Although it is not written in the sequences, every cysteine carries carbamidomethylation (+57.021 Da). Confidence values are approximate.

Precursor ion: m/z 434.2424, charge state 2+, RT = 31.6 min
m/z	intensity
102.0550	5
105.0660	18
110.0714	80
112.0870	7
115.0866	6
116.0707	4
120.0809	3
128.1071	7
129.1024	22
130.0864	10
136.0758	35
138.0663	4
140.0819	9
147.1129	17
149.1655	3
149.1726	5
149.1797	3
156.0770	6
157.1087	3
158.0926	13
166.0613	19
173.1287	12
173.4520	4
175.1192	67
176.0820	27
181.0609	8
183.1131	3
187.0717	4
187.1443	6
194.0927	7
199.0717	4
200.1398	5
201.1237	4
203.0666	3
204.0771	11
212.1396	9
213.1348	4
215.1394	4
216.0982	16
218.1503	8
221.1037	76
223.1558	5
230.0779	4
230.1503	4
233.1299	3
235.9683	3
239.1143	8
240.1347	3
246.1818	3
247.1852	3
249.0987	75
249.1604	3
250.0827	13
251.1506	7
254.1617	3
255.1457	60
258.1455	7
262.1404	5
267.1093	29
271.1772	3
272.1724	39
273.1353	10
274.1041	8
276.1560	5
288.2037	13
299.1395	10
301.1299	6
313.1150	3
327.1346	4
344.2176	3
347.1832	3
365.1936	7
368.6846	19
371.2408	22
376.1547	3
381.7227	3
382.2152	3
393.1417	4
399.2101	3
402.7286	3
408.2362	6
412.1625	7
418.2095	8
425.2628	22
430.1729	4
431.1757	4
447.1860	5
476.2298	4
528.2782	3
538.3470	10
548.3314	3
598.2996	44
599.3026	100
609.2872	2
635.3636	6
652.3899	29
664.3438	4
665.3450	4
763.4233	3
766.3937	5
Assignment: SQNIHIR
Match probability: 0.99
Next best: none
Precursor mass error: -2.3 ppm | Matched intensity: 24% | Bonds covered: 5 of 6 | Protein match: Adenylosuccinate synthetase (purA, O68581) | Protein positions: 417-423 | Species: Fusobacterium nucleatum | Order not fixed by the main ion series: S1-Q2
Peak assignments: 110.0714 is H immonium; 175.1192 is y_1; 652.3899 is y_5; 425.2628 is y_3; 216.0982 is b_2; 158.0926 is y_1-NH3; 288.2037 is y_2; 538.3470 is y_4; 112.0870 is R-NH3 immonium; 365.1936 is int. NIH; 408.2362 is y_3-NH3; 635.3636 is y_5-NH3; 199.0717 is b_2-NH3; 271.1772 is y_2-NH3; 382.2152 is y_6-NH3²⁺; 313.1150 is b_3-NH3; 763.4233 is y_6-NH3; 157.1087 is y_1-H2O

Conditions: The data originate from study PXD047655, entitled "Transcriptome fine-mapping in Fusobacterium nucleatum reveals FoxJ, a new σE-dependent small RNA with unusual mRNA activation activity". The sample material stems from Fusobacterium nucleatum subsp. nucleatum ATCC 23726. Proteins were digested with trypsin. Fragmentation: HCD; instrument: Orbitrap Fusion.